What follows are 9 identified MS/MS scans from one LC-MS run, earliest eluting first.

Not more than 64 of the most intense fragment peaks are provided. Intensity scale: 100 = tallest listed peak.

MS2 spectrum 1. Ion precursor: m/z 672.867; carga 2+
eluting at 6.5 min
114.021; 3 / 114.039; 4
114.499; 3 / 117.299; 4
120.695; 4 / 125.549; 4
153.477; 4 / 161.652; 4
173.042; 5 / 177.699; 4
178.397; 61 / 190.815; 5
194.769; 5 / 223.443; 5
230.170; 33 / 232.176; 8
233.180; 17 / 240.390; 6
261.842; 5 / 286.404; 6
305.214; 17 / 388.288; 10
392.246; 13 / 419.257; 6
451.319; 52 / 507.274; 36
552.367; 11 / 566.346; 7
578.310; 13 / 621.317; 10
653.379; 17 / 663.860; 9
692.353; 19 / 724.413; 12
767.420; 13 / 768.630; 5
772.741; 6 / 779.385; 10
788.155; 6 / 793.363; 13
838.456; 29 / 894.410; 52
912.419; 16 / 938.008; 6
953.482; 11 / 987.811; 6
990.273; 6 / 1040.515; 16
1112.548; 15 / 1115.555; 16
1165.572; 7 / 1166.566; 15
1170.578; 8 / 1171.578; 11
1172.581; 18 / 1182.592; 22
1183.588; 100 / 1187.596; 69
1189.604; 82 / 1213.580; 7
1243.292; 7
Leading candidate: [TMTpro]-SDANSDK[TMTpro] (prob. 99%)
Elemental formula: C43[13C]14H95N11[15N]4O21
Backbone bonds with an ion: 6 of 6
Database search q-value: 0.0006
Organism: Saccharomyces cerevisiae
Peak annotations: 451.319: y1, 566.346: y2, 653.379: y3, 767.420: y4, 838.456: y5, 953.482: y6, 392.246: b1, 507.274: b2, 578.310: b3, 692.353: b4, 779.385: b5, 894.410: b6, 663.860: p-H2O 2+, 305.214: intact tag

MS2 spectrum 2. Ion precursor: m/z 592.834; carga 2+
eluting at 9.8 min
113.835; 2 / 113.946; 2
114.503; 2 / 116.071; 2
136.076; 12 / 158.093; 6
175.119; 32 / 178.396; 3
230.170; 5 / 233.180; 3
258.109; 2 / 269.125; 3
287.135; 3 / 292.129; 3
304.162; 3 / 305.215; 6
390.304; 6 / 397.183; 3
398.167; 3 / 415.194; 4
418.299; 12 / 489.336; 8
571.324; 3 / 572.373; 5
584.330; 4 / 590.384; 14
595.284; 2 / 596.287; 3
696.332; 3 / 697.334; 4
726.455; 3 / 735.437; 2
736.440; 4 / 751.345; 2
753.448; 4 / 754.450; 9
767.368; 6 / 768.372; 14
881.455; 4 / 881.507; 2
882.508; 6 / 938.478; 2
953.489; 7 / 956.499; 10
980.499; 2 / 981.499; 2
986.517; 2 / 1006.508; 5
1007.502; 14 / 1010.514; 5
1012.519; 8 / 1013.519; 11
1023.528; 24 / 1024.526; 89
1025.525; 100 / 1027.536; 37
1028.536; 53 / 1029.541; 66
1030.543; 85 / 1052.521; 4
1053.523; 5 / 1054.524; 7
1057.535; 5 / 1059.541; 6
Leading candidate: [TMTpro]-IATYQER (prob. 99%)
Elemental formula: C46[13C]7H86N12[15N]2O16
Backbone bonds with an ion: 6 of 6
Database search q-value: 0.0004
Peak annotations: 175.119: y1, 304.162: y2, 595.284: y4, 696.332: y5, 767.368: y6, 418.299: b1, 489.336: b2, 590.384: b3, 753.448: b4, 881.507: b5, 158.093: y1-NH3, 287.135: y2-NH3, 415.194: y3-NH3, 572.373: b3-H2O, 735.437: b4-H2O, 390.304: a1, 136.076: imm(Y), 305.215: intact tag

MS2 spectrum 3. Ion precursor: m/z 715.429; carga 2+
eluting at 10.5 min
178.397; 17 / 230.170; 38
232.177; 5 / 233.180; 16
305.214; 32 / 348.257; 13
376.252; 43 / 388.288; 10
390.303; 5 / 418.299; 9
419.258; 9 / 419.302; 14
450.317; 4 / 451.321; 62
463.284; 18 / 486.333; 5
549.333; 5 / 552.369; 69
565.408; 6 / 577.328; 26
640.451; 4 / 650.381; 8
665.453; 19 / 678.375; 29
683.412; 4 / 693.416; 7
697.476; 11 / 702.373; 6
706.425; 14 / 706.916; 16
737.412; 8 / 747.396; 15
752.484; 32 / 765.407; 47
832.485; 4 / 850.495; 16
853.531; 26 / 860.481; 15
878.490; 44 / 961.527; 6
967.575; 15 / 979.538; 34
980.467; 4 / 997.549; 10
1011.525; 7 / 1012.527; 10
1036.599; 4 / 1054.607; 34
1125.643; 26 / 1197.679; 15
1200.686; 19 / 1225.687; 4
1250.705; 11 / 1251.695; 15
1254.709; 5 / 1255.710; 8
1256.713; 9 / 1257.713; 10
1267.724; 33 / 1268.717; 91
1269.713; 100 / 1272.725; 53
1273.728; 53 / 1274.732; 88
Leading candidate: [TMTpro]-ASNTSITK[TMTpro] (prob. 99%)
Elemental formula: C49[13C]14H110N12[15N]4O20
Backbone bonds with an ion: 7 of 7
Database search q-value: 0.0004
Organism: Saccharomyces cerevisiae
Peak annotations: 451.321: y1, 552.369: y2, 665.453: y3, 752.484: y4, 853.531: y5, 967.575: y6, 1054.607: y7, 376.252: b1, 463.284: b2, 577.328: b3, 678.375: b4, 765.407: b5, 878.490: b6, 979.538: b7, 1036.599: y7-H2O, 747.396: b5-H2O, 860.481: b6-H2O, 961.527: b7-H2O, 348.257: a1, 549.333: a3, 650.381: a4, 737.412: a5, 850.495: a6, 706.425: p-H2O 2+, 706.916: p-NH3 2+, 305.214: intact tag

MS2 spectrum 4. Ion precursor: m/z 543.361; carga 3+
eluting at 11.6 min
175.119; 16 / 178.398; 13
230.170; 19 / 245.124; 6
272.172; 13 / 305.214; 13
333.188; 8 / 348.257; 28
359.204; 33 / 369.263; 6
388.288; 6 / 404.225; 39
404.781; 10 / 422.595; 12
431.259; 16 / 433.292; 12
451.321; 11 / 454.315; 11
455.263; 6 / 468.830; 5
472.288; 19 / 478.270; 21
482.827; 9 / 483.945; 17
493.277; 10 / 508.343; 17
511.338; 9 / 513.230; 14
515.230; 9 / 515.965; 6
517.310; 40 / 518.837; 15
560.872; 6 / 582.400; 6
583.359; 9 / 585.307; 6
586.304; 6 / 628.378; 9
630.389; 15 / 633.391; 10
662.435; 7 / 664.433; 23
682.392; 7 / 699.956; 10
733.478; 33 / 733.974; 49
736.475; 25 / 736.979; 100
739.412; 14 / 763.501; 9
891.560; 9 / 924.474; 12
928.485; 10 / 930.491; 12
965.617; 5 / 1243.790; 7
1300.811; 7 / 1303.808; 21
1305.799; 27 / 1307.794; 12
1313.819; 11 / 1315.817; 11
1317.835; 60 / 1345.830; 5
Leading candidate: [TMTpro]-K[TMTpro]QVGVGK[TMTpro] (prob. 90%)
Elemental formula: C55[13C]21H133N13[15N]6O18
Backbone bonds with an ion: 6 of 6
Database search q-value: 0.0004
Peak annotations: 451.321: y1, 508.343: y2, 664.433: y4, 763.501: y5, 891.560: y6, 369.263: b1 2+, 433.292: b2 2+, 482.827: b3 2+, 511.338: b4 2+, 560.872: b5 2+, 305.214: intact tag

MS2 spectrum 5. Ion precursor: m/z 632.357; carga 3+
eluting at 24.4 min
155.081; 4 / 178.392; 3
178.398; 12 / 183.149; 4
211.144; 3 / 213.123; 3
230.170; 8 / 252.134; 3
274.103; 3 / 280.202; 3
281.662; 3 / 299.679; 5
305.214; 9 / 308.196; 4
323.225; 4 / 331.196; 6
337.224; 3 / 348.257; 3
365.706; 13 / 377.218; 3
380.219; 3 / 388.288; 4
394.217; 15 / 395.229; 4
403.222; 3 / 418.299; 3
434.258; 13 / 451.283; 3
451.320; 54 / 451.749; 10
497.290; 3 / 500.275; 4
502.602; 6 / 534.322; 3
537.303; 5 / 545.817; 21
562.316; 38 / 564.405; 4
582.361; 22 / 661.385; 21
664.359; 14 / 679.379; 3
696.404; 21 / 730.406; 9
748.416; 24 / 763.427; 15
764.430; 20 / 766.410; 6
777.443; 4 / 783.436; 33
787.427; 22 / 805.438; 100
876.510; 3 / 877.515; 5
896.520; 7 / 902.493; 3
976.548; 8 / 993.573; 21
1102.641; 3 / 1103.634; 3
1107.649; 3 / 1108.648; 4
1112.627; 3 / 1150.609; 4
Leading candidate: [TMTpro]-EQVSGPPLSNMK[TMTpro] (prob. 99%)
Elemental formula: C70[13C]14H141N17[15N]4O25S
Backbone bonds with an ion: 11 of 11
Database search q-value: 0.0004
Organism: Saccharomyces cerevisiae
Peak annotations: 451.320: y1, 582.361: y2, 696.404: y3, 783.436: y4, 896.520: y5, 993.573: y6, 497.290: y6 2+, 545.817: y7 2+, 434.258: b1, 562.316: b2, 661.385: b3, 748.416: b4, 805.438: b5, 902.493: b6, 1112.627: b8, 679.379: y3-NH3, 766.410: y4-NH3, 976.548: y6-NH3, 537.303: y7-NH3 2+, 730.406: b4-H2O, 787.427: b5-H2O, 534.322: a2, 777.443: a5, 155.081: int(GP), 183.149: int(PL-CO), 211.144: int(PL), 252.134: int(GPP), 308.196: int(PPL), 395.229: int(PPLS), 305.214: intact tag

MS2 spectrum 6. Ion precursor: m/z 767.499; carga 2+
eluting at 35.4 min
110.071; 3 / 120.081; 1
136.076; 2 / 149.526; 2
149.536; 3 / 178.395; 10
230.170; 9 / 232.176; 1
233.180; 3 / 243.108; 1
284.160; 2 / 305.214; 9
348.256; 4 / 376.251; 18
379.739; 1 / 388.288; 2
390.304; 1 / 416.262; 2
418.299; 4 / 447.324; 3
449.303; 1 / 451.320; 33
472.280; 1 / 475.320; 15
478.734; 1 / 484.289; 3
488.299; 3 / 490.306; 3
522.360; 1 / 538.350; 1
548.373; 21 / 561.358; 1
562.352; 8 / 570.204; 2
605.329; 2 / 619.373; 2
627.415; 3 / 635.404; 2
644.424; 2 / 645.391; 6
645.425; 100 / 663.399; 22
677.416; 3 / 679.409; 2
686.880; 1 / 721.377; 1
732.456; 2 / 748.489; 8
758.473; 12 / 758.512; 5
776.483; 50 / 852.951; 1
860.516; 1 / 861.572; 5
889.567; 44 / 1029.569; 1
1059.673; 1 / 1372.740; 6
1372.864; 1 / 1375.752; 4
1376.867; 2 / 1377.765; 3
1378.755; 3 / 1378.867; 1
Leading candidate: [TMTpro]-AVSTLIPPK[TMTpro] (prob. 99%)
Elemental formula: C59[13C]14H126N12[15N]4O18
Backbone bonds with an ion: 8 of 8
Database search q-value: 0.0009
Organism: Saccharomyces cerevisiae
Peak annotations: 451.320: y1, 548.373: y2, 645.425: y3, 758.512: y4, 1059.673: y7, 376.251: b1, 475.320: b2, 562.352: b3, 663.399: b4, 776.483: b5, 889.567: b6, 627.415: y3-H2O, 645.391: b4-H2O, 758.473: b5-H2O, 348.256: a1, 447.324: a2, 635.404: a4, 748.489: a5, 861.572: a6, 305.214: intact tag

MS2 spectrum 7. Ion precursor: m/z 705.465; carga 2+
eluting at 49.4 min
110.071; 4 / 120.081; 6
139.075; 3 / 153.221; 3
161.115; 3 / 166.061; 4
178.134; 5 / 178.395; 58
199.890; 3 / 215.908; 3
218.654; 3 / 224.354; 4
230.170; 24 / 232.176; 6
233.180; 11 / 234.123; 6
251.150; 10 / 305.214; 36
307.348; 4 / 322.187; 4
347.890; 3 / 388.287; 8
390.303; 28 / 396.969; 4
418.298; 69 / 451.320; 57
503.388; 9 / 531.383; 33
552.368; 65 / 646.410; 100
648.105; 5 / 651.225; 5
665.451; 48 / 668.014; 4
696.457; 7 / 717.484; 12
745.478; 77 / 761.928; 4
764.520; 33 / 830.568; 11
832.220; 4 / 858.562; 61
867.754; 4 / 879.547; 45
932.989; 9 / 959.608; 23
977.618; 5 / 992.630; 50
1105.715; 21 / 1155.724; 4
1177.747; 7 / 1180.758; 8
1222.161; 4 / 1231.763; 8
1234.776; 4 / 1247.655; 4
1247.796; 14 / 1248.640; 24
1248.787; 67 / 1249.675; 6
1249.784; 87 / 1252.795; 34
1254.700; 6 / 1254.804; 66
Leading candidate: [TMTpro]-LIDVITK[TMTpro] (prob. 90%); else [TMTpro]-ILDVLTK[TMTpro] (prob. 10%)
The sequence fits with Ile and with Leu.
Elemental formula: C53[13C]14H118N10[15N]4O17
Backbone bonds with an ion: 6 of 6
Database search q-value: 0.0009
Peak annotations (top candidate): 451.320: y1, 552.368: y2, 665.451: y3, 764.520: y4, 879.547: y5, 992.630: y6, 418.298: b1, 531.383: b2, 646.410: b3, 745.478: b4, 858.562: b5, 959.608: b6, 390.303: a1, 503.388: a2, 717.484: a4, 830.568: a5, 696.457: p-H2O 2+, 305.214: intact tag

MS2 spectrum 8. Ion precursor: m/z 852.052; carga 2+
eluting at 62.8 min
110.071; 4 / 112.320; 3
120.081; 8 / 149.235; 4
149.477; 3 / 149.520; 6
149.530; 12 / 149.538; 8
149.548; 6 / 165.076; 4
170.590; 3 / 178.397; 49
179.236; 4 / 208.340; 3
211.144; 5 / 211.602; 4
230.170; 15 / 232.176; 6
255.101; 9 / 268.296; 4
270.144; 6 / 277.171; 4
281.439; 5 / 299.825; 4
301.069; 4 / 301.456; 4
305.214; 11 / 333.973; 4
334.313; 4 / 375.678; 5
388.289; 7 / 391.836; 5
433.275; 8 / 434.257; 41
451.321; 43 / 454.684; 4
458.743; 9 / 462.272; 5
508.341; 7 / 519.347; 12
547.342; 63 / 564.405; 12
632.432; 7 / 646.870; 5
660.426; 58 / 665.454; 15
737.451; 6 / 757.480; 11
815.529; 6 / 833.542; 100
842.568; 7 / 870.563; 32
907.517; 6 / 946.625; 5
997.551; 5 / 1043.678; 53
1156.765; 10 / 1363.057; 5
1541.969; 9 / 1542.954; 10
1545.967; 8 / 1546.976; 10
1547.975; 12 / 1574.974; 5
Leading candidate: [TMTpro]-EILPIPATLK[TMTpro] (prob. 99%)
Elemental formula: C68[13C]14H141N13[15N]4O20
Backbone bonds with an ion: 8 of 9
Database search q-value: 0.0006
Organism: Saccharomyces cerevisiae
Peak annotations: 451.321: y1, 564.405: y2, 665.454: y3, 833.542: y5, 946.625: y6, 1043.678: y7, 1156.765: y8, 434.257: b1, 547.342: b2, 660.426: b3, 757.480: b4, 870.563: b5, 815.529: y5-H2O, 519.347: a2, 632.432: a3, 842.568: a5, 211.144: int(LP), 270.144: int(PAT), 305.214: intact tag

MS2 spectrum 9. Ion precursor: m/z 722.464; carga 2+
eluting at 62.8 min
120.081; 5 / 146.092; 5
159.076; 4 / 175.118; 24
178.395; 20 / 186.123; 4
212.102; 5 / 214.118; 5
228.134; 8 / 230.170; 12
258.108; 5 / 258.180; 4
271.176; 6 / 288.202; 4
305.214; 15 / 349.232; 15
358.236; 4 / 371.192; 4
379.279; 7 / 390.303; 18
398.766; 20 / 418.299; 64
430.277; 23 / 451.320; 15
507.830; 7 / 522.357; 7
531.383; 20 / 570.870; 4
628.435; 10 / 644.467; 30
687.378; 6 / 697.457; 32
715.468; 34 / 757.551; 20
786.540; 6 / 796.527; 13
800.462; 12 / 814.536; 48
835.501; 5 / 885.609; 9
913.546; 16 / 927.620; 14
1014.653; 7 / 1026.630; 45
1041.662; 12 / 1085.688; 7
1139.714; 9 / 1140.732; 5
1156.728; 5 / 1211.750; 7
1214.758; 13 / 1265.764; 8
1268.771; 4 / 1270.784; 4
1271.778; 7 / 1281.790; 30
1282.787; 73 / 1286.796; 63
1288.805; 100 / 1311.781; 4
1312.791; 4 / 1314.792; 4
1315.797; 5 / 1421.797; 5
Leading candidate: [TMTpro]-ILLLQEAALR (prob. 99%)
Elemental formula: C60[13C]7H119N15[15N]2O17
Backbone bonds with an ion: 9 of 9
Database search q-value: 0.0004
Organism: Saccharomyces cerevisiae
Peak annotations: 175.118: y1, 288.202: y2, 430.277: y4, 687.378: y6, 800.462: y7, 913.546: y8, 1026.630: y9, 418.299: b1, 531.383: b2, 644.467: b3, 757.551: b4, 885.609: b5, 1014.653: b6, 1085.688: b7, 1156.728: b8, 271.176: y2-NH3, 390.303: a1, 371.192: int(LQE), 305.214: intact tag

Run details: The material is from Saccharomyces cerevisiae. The study profiles proteome and phosphoproteome changes during S-phase progression and mitotic arrest in budding yeast. Triplicate cultures were synchronized in G1 with alpha factor and released into fresh medium (harvested at 30 and 40 min, early and late S-phase) or into nocodazole (harvested at 90 min, mitotic arrest). Samples were multiplexed with TMT isobaric tags. Conditions of this sample: strain: W303; material: cells; genotype: wild type; medium: YEPD (yeast extract, peptone, glucose); method: TMT isobaric labelling. The digestion used trypsin. Fragmentation = HCD.